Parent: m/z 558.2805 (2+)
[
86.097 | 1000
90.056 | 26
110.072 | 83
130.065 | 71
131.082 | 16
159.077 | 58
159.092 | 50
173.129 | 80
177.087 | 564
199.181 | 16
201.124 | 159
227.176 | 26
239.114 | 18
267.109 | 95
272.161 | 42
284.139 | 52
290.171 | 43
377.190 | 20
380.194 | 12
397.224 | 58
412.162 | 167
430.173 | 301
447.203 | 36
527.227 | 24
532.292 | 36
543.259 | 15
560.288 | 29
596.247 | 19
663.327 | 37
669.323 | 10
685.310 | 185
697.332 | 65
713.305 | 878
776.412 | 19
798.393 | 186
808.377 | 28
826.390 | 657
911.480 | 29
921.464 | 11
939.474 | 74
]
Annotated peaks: y_1 (90.056) | y_2 (177.087) | y_3 (290.171) | b_2 (267.109) | b_3 (430.173) | b_4 (527.227) | b_5 (713.305) | b_6 (826.390) | b_7 (939.474) | y_2-H2O (159.077) | y_3-H2O (272.161) | b_3-H2O (412.162) | b_6-H2O (808.377) | b_7-H2O (921.464) | a_2 (239.114) | a_5 (685.310) | a_6 (798.393) | a_7 (911.480) | internal LS-CO (173.129) | internal IL-CO (199.181) | internal LS (201.124) | internal IL (227.176) | internal PW (284.139) | internal PWI (397.224) | internal YPW (447.203) | internal YPWI (560.288) | immonium L/I (86.097) | immonium H (110.072) | immonium W (159.092)
Top candidate: HEYPWILSA
How sure: firm
Precursor mass error: +1.5 ppm | Share of listed intensity explained: 94% | Bonds covered: 7 of 8 | Measured neutral mass: 1114.546 Da

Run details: Organism of origin: Homo sapiens. Recorded for this sample: material: ovarian tumor tissue; clinical group: high-grade serous ovarian carcinoma; extract: MHC class I immunoprecipitated peptides (W6/32). Undigested sample; no protease applied. The instrument in this experiment was Q Exactive HF.